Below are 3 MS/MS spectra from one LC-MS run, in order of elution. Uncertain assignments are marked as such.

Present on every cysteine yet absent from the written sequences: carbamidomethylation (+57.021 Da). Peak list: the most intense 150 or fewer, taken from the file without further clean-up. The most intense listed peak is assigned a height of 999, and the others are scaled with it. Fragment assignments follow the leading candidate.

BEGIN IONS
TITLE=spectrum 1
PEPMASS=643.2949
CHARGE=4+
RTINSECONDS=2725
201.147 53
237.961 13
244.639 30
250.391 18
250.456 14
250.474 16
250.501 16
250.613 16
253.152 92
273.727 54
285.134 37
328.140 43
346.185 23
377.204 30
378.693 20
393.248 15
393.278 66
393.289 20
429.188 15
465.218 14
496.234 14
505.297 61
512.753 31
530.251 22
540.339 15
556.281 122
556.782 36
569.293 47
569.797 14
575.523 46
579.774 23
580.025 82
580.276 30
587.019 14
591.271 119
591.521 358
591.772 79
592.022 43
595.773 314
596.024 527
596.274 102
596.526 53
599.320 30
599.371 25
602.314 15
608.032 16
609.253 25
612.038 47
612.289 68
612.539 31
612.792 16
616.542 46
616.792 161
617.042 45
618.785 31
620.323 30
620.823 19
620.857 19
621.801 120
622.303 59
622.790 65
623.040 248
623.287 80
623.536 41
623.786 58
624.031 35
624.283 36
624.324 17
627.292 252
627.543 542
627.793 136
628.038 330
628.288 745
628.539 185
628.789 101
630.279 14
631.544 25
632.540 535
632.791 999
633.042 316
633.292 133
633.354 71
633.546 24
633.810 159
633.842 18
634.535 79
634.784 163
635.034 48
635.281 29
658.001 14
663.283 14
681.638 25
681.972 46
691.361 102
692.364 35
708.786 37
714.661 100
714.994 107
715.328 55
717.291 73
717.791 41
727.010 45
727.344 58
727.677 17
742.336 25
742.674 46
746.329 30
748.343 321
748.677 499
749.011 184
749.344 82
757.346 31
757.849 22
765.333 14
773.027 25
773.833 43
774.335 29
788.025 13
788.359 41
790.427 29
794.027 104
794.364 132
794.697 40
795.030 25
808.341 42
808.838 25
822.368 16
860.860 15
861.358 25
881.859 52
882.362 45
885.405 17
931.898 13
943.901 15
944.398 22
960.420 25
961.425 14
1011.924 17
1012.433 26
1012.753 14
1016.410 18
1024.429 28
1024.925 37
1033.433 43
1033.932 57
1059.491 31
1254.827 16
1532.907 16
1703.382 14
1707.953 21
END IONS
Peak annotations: y3 = 377.204; y4 = 505.297; y4 2+ = 253.152; y5 = 620.323; y6 = 691.361; y6 2+ = 346.185; y7 = 790.427; y9 2+ = 512.753; y10 2+ = 569.293; y11 2+ = 633.810; y13 2+ = 757.346; y16 2+ = 943.901; y17 3+ = 681.638; y18 3+ = 714.661; y19 3+ = 748.343; y20 3+ = 794.027; y20 4+ = 595.773; b2 = 328.140; b3 = 429.188; b9 2+ = 609.253; b11 2+ = 717.291; b12 2+ = 773.833; b17 2+ = 1033.433; y4-NH3 2+ = 244.639; y5-H2O = 602.314; b13-H2O 2+ = 808.341; b14-H2O 2+ = 881.859; b17-H2O 2+ = 1024.429; precursor-CH4SO 4+ = 627.292; y10 2+ iso1 = 569.797; y20 4+ iso1 = 596.024; y20 4+ iso2 = 596.274; y20 4+ iso3 = 596.526; precursor-CH4SO 4+ iso1 = 627.543; precursor-CH4SO 4+ iso2 = 627.793; precursor-CH4SO 4+ iso3 = 628.038; y17 3+ iso1 = 681.972; y6 iso1 = 692.364; y18 3+ iso1 = 714.994; y18 3+ iso2 = 715.328; b11 2+ iso1 = 717.791; y19 3+ iso1 = 748.677; y19 3+ iso2 = 749.011; y19 3+ iso3 = 749.344; y13 2+ iso1 = 757.849; b12 2+ iso1 = 774.335; y20 3+ iso1 = 794.364; y20 3+ iso2 = 794.697; y20 3+ iso3 = 795.030; b13-H2O 2+ iso1 = 808.838; b14-H2O 2+ iso1 = 882.362; y16 2+ iso1 = 944.398; b17-H2O 2+ iso1 = 1024.925; b17 2+ iso1 = 1033.932
ID: [+43.0058]-FHTVRDEECSELSM[+15.9949]VADKTEK
Probability correct: 80%
Also possible: another sequence or form (20%)
Neutral mass: 2569.150 Da

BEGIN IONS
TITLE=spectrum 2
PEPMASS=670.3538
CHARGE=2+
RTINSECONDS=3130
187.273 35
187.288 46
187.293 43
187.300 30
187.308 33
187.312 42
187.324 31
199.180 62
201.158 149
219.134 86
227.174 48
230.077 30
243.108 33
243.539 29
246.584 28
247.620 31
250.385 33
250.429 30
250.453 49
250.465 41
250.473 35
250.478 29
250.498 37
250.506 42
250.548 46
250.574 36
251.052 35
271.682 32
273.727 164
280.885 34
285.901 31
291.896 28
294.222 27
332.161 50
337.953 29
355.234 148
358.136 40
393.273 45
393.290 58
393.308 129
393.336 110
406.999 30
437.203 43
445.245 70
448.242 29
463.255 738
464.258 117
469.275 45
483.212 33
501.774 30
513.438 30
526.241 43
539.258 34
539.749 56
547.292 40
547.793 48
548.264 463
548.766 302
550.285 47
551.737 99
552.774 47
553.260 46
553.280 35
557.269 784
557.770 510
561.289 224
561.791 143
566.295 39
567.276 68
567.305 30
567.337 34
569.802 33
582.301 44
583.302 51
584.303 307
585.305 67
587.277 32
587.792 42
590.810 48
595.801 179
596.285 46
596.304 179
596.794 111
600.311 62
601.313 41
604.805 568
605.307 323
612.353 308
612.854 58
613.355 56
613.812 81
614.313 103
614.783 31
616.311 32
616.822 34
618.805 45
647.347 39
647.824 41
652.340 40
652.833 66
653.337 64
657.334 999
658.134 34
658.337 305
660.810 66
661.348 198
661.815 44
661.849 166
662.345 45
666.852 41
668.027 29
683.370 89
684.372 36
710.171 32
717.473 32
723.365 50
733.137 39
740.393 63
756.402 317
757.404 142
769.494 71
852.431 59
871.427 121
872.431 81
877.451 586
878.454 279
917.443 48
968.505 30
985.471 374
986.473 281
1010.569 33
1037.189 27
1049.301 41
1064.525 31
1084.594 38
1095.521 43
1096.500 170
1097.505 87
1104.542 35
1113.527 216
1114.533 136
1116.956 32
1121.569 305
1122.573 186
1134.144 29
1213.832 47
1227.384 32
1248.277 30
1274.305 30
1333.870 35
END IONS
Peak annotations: y2 = 219.134; y4 = 463.255; y5 = 600.311; y6 = 657.334; y7 = 756.402; y8 = 871.427; y9 = 985.471; y10 = 1113.527; y10 2+ = 557.269; y11 2+ = 613.812; b2 = 227.174; b3 = 355.234; b4 = 469.275; b5 = 584.303; b6 = 683.370; b7 = 740.393; b8 = 877.451; b10 = 1121.569; b10 2+ = 561.289; b11 2+ = 604.805; y4-H2O = 445.245; y5-H2O = 582.301; y10-H2O = 1095.521; y10-NH3 = 1096.500; y10-H2O 2+ = 548.264; b5-H2O = 566.295; b5-NH3 = 567.276; b7-NH3 = 723.365; b10-NH3 = 1104.542; b10-NH3 2+ = 552.774; b11-H2O 2+ = 595.801; a2 = 199.180; precursor-H2O 2+ = 661.348; internal ND = 230.077; internal QN = 243.108; internal PFS = 332.161; internal QND = 358.136; y4 iso1 = 464.258; y10-H2O 2+ iso1 = 548.766; b10-NH3 2+ iso1 = 553.280; y10 2+ iso1 = 557.770; b10 2+ iso1 = 561.791; b5 iso1 = 585.305; b11-H2O 2+ iso1 = 596.304; y5 iso1 = 601.313; b11 2+ iso1 = 605.307; y11 2+ iso1 = 614.313; y6 iso1 = 658.337; precursor-H2O 2+ iso1 = 661.849; precursor-H2O 2+ iso2 = 662.345; b6 iso1 = 684.372; y7 iso1 = 757.404; y8 iso1 = 872.431; b8 iso1 = 878.454; y9 iso1 = 986.473; y10-NH3 iso1 = 1097.505; y10 iso1 = 1114.533; b10 iso1 = 1122.573
ID: LIQNDVGHPFSL
Probability correct: 99%
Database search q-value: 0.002
Protein: Pro-epidermal growth factor (Egf, P01132)
Neutral mass: 1338.693 Da
Cleavage: one end was not made by the enzyme

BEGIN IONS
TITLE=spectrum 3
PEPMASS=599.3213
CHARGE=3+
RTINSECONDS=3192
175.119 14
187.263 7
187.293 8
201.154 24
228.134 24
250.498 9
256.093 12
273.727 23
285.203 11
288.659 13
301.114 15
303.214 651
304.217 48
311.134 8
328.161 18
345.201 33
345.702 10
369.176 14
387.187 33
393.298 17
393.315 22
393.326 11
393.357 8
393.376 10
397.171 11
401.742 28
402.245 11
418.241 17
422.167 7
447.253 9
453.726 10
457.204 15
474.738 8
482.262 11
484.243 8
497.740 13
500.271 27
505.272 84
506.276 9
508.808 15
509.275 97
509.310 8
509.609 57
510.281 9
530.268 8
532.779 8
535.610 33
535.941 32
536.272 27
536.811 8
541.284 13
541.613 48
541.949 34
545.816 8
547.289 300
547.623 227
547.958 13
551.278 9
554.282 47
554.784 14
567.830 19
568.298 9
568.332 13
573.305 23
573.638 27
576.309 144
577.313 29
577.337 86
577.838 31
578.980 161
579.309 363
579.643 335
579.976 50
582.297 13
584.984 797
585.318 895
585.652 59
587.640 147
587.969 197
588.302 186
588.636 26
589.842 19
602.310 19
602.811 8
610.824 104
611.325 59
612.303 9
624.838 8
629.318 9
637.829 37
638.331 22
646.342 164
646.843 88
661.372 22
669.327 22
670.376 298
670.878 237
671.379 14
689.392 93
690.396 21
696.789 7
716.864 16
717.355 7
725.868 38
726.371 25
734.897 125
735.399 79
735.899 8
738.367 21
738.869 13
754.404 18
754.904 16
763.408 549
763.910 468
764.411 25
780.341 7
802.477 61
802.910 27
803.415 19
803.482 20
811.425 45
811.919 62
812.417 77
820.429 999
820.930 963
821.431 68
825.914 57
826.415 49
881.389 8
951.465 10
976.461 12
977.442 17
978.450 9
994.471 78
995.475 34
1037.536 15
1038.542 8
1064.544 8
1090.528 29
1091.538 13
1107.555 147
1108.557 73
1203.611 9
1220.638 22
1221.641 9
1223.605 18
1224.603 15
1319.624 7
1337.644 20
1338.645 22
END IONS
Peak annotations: y1 = 175.119; y2 = 303.214; y3 = 418.241; y4 = 505.272; y5 = 576.309; y5 2+ = 288.659; y6 = 689.392; y6 2+ = 345.201; y7 = 802.477; y7 2+ = 401.742; y9 2+ = 508.808; y10 2+ = 577.337; y11 2+ = 670.376; y12 2+ = 734.897; y13 2+ = 763.408; y13 3+ = 509.275; y14 2+ = 820.429; y14 3+ = 547.289; b3 = 328.161; b4 = 457.204; b6 = 780.341; b7 = 881.389; b8 = 994.471; b8 2+ = 497.740; b9 = 1107.555; b9 2+ = 554.282; b10 = 1220.638; b10 2+ = 610.824; b11 2+ = 646.342; b14 2+ = 811.425; y2-H2O = 285.203; y11-H2O 2+ = 661.372; y13-H2O 2+ = 754.404; y14-NH3 2+ = 811.919; b3-NH3 = 311.134; b8-H2O = 976.461; b8-NH3 = 977.442; b9-NH3 = 1090.528; b10-NH3 = 1203.611; b10-NH3 2+ = 602.310; b11-NH3 2+ = 637.829; b13-H2O 2+ = 738.367; b14-NH3 2+ = 802.910; internal NGE = 301.114; internal LASD = 387.187; y2 iso1 = 304.217; y6 2+ iso1 = 345.702; y7 2+ iso1 = 402.245; y4 iso1 = 506.276; y9 2+ iso1 = 509.310; y13 3+ iso1 = 509.609; y14 3+ iso1 = 547.623; y14 3+ iso2 = 547.958; b9 2+ iso1 = 554.784; y5 iso1 = 577.313; y10 2+ iso1 = 577.838; b10-NH3 2+ iso1 = 602.811; b10 2+ iso1 = 611.325; b11-NH3 2+ iso1 = 638.331; b11 2+ iso1 = 646.843; y11 2+ iso1 = 670.878; y11 2+ iso2 = 671.379; y6 iso1 = 690.396; y12 2+ iso1 = 735.399; y12 2+ iso2 = 735.899; b13-H2O 2+ iso1 = 738.869; y13-H2O 2+ iso1 = 754.904; y13 2+ iso1 = 763.910; y13 2+ iso2 = 764.411; b14-NH3 2+ iso1 = 803.415; y7 iso1 = 803.482; y14-NH3 2+ iso1 = 812.417; y14 2+ iso1 = 820.930; y14 2+ iso2 = 821.431; b8-NH3 iso1 = 978.450; b8 iso1 = 995.475; b9-NH3 iso1 = 1091.538; b9 iso1 = 1108.557; b10 iso1 = 1221.641
ID: [+43.0058]-INGEWHTIILASDKR
Probability correct: 85%
Also possible: another sequence or form (15%)
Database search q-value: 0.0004
Neutral mass: 1794.942 Da

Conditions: Material from Mus musculus was analysed. Peptides were produced with trypsin as the protease. Data were collected with CID fragmentation on LTQ Orbitrap.